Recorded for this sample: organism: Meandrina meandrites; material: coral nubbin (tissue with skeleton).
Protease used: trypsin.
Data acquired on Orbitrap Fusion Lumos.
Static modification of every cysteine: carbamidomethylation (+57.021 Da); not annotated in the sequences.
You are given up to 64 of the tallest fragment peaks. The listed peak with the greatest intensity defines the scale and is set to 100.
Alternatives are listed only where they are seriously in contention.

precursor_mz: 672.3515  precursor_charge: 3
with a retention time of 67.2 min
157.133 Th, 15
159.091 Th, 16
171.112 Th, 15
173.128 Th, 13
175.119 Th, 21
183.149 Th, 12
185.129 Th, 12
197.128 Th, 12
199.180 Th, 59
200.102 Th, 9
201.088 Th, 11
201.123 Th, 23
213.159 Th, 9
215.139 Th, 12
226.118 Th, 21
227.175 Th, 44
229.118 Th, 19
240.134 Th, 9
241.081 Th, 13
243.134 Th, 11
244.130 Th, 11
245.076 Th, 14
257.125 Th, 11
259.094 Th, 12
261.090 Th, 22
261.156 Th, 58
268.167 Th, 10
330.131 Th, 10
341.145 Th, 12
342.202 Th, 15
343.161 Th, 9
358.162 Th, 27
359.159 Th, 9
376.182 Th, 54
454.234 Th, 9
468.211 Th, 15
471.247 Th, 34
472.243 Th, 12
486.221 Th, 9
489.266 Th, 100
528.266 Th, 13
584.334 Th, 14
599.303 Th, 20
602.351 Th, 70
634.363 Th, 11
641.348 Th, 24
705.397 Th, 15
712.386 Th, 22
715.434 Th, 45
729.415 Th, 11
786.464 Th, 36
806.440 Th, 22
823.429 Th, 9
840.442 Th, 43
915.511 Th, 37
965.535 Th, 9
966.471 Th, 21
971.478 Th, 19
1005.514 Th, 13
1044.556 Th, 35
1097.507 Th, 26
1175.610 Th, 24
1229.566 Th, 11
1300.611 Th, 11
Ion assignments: 261.156 (y2 +NK), 376.182 (y3 +D), 489.266 (y4 +L), 602.351 (y5 +I), 715.434 (y6 +L), 786.464 (y7 +A), 915.511 (y8 +E), 1044.556 (y9 +E), 1175.610 (y10 +M), 227.175 (b2 +IL), 471.247 (b4 +ED), 584.334 (b5 +L), 641.348 (b6 +G), 712.386 (b7 +A), 840.442 (b8 +Q), 971.478 (b9 +M), 1229.566 (b11 +EE), 1300.611 (b12 +A), 244.130 (y2-17), 359.159 (y3-17), 472.243 (y4-17), 823.429 (b8-17), 199.180 (a2), 157.133 (internal AL-28), 171.112 (internal LG), 185.129 (internal AL), 200.102 (internal AQ), 201.088 (internal EA), 201.123 (internal DL-28), 215.139 (internal LE-28), 229.118 (internal DL), 241.081 (internal EE-18), 243.134 (internal LE), 245.076 (internal ED), 257.125 (internal GAQ), 259.094 (internal EE), 261.090 (internal ME), 330.131 (internal EEA), 342.202 (internal ILD), 343.161 (internal LDN), 358.162 (internal LED)
Candidate: ILEDLGAQMEEALILDNK 0.99
Molecular formula: C87H147N21O31S
Calculated mass: 2014.0293 Da
Neutral mass: 2014.033 Da
Order not fixed by the main ion series: E3-D4, N17-K18